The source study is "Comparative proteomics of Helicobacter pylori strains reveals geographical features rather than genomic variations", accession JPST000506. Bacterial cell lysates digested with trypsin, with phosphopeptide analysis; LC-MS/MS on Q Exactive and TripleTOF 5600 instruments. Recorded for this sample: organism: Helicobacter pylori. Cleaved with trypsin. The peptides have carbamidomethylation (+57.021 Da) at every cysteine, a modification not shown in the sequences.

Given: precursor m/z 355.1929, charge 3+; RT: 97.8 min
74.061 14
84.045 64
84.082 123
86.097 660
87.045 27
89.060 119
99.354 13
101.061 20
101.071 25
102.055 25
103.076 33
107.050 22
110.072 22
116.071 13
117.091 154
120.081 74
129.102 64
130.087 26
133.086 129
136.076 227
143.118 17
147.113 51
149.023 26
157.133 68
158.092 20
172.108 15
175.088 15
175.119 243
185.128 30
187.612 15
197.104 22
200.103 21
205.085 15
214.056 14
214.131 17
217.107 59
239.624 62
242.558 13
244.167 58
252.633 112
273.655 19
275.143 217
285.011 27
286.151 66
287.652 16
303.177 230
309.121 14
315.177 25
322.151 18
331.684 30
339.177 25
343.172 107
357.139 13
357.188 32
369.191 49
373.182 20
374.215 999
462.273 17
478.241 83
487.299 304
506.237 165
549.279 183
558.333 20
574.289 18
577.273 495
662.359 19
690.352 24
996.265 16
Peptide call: GREYALAQR
Probability: 99%
Mods: none; Elemental formula: C45H74N16O14; Precursor mass error: -0.2 ppm; Intensity explained: 70%; Bonds covered: 7 of 8; Protein's organism: Helicobacter pylori; Neutral mass: 1062.557 Da; Residues whose order the peaks leave open: G1-R2
Labelled peaks: 84.045 = immonium E-H2O, 86.097 = immonium L/I, 101.071 = immonium Q, 102.055 = immonium E, 136.076 = immonium Y, 157.133 = internal-AL-CO, 158.092 = y1-NH3, 172.108 = internal-AQ-CO, 175.119 = y1, 185.128 = internal-AL, 187.612 = y3 2+, 197.104 = b2-NH3, 200.103 = internal-AQ, 214.131 = b2, 286.151 = y2-NH3, 303.177 = y2, 315.177 = a3, 343.172 = b3, 357.188 = y3-NH3, 374.215 = y3, 478.241 = a4, 487.299 = y4, 506.237 = b4, 549.279 = a5, 558.333 = y5, 577.273 = b5, 662.359 = a6, 690.352 = b6